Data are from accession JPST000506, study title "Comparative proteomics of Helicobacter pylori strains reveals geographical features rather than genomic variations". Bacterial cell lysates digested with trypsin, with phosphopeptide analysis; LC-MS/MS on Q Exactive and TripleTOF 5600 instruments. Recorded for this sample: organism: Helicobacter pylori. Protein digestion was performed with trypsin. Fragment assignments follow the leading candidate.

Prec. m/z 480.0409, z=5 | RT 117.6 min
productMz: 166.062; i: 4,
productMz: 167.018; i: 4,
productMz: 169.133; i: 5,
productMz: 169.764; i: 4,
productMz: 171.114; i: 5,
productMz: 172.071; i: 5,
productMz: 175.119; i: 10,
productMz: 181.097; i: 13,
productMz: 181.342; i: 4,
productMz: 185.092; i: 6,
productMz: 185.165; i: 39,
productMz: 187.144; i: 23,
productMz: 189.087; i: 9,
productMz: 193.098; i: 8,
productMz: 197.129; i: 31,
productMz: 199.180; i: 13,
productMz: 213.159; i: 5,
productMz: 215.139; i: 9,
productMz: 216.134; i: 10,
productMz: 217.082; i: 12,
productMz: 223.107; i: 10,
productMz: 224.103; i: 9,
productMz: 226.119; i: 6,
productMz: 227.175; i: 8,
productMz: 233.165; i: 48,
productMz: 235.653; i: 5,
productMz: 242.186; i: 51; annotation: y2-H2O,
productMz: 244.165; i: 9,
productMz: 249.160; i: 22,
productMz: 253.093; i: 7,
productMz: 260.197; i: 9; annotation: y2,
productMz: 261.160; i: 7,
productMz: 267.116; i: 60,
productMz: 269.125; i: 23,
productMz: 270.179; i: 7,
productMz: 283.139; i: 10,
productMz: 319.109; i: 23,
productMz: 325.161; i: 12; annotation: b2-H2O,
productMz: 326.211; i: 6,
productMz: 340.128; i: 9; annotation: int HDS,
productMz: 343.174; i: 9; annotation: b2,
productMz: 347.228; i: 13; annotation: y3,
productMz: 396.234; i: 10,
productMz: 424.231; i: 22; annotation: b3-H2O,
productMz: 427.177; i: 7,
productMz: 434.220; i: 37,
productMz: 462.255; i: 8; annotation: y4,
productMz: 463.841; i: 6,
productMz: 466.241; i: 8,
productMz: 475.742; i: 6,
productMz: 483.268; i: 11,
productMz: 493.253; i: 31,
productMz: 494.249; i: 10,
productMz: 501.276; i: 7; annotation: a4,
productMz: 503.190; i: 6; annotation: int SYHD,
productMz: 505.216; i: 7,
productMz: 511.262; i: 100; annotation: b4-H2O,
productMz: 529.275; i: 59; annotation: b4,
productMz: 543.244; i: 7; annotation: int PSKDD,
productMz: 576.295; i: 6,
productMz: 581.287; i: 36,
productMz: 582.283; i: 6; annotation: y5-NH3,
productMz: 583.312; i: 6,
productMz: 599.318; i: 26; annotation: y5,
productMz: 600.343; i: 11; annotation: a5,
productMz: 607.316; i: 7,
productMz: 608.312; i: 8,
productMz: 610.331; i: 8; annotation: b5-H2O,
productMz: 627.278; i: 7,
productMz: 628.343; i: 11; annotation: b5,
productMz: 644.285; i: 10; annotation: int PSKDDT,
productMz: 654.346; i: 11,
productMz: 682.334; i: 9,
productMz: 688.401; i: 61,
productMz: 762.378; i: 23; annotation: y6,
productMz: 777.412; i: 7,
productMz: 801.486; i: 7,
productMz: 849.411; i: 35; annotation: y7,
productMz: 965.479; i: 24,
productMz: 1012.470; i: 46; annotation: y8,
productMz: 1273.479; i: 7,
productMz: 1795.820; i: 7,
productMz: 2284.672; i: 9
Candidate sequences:
#1 [Carbamidomethyl]-ERVSVPSKDDTIYSYHDSIK, probability 70%
#2 E[Carbamidomethyl]RVSVPSKDDTIYSYHDSIK, probability 5%
The peaks do not settle the modification site.
Observed mass: 2395.168 Da